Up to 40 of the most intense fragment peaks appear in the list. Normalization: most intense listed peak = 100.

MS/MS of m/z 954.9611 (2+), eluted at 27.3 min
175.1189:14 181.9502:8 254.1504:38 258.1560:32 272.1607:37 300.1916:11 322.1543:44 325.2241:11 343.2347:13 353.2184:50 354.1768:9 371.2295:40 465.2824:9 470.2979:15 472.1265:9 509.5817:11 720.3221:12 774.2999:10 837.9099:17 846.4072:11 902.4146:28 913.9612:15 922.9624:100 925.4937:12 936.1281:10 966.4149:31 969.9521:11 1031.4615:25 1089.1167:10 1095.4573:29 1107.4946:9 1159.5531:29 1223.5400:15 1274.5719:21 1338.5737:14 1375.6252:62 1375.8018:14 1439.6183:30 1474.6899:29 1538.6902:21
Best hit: VATVVTDKEGC[Carbamidomethyl]AQLDM[Oxidation]R 99%
Mods: carbamidomethylation on C11 and oxidation on M16
Error: -0.2 ppm
Matched intensity: 82%
Bonds covered: 9 of 16
What each peak is:
y1: 175.12
b3-H2O: 254.15
y2-CH4SO: 258.16
b3: 272.16
TVV internal: 300.19
y2: 322.15
a4: 343.23
b4-H2O: 353.22
b4: 371.23
b5: 470.30
y12^2: 720.32
y8-CH4SO: 902.41
prec-CH4SO^2: 922.96
b9-H2O: 925.49
y8: 966.41
y9-CH4SO: 1031.46
y9: 1095.46
y10-CH4SO: 1159.55
y10: 1223.54
y11-CH4SO: 1274.57
y11: 1338.57
y12-CH4SO: 1375.63
y12: 1439.62
y13-CH4SO: 1474.69
y13: 1538.69

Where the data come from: Derived from Prevotella intermedia ATCC 25611 = DSM 20706. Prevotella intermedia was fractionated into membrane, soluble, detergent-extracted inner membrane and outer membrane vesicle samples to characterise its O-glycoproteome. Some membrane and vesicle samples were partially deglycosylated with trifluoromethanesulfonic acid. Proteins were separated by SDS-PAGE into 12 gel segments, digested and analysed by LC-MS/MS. Experimental condition: strain: ATCC 25611. The protein sample was treated with trypsin for digestion. Source instrument: Orbitrap Fusion Lumos.